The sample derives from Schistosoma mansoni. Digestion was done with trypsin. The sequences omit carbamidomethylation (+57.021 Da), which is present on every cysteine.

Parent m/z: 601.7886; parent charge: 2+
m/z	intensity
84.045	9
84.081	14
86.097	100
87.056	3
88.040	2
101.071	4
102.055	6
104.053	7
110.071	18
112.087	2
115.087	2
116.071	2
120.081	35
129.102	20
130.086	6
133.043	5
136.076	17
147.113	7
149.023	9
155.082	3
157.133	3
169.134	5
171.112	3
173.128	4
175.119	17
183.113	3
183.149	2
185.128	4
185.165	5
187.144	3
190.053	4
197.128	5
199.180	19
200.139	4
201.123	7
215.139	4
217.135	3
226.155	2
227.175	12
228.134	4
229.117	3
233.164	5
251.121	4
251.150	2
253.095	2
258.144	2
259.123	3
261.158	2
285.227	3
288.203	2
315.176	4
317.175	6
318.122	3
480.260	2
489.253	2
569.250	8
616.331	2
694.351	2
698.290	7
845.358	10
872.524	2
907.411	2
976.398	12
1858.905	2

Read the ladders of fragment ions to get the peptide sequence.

The precursor appears at m/z 601.7886 with charge 2+; its neutral mass is 1201.563 Da.

y-ion series, C-terminus onward, starting at 19.018 (water plus a proton):
y1 175.119: +156.101 = R
y 569.250: +394.131 = residues left unassigned
y 698.290: +129.040 = E
y 845.358: +147.068 = F
y 976.398: +131.040 = M
From the last y ion to the whole peptide (MH+): 226.17 = maybe L/I + L/I

That gives <226.17>MFE<394.131>R; these steps do not settle the rest.

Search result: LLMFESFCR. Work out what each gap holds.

226.17 = LL (calculated 226.168)
394.131 = SFC(+57.02) (calculated 394.131)
Peptide mass: 1201.562 Da (calculated).

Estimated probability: 0.99
Ions assigned:
m/z 175.119: y1 +R
m/z 569.250: y4 +SFC
m/z 698.290: y5 +E
m/z 845.358: y6 +F
m/z 976.398: y7 +M
m/z 227.175: b2 +LL
m/z 318.122: y2-NH3
m/z 199.180: a2
m/z 84.045: imm E-H2O
m/z 86.097: imm L/I
m/z 102.055: imm E
m/z 104.053: imm M
m/z 112.087: imm R-NH3
m/z 120.081: imm F
m/z 133.043: imm C(cam)